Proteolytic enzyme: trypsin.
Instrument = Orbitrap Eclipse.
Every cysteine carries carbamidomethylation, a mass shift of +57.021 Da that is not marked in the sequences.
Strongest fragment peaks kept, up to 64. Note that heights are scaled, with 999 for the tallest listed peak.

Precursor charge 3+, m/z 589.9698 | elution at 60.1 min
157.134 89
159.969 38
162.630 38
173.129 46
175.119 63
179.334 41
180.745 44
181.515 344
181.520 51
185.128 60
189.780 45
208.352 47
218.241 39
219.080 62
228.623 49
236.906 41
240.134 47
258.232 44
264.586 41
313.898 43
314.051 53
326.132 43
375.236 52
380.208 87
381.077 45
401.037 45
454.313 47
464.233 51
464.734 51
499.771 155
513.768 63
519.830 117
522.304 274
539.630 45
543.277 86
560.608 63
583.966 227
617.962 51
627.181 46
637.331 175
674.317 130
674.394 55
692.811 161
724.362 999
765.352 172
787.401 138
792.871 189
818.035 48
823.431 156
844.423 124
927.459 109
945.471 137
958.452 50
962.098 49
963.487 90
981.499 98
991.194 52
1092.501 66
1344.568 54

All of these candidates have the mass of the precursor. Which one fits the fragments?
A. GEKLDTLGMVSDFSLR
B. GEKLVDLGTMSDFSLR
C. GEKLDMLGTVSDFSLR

GEKLDMLGTVSDFSLR (C).

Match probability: 99%
Ion assignments: 175.12 is y1, 375.24 is y3, 464.23 is b9-H2O^2, 464.73 is b9-H2O^2 iso1, 513.77 is b10-H2O^2, 522.30 is y4, 543.28 is b5, 583.97 is precursor-H2O^3, 637.33 is y5, 674.32 is b6, 724.36 is y6, 787.40 is b7, 823.43 is y7, 844.42 is b8, 927.46 is b9-H2O, 945.47 is b9, 963.49 is y9-H2O, 981.50 is y9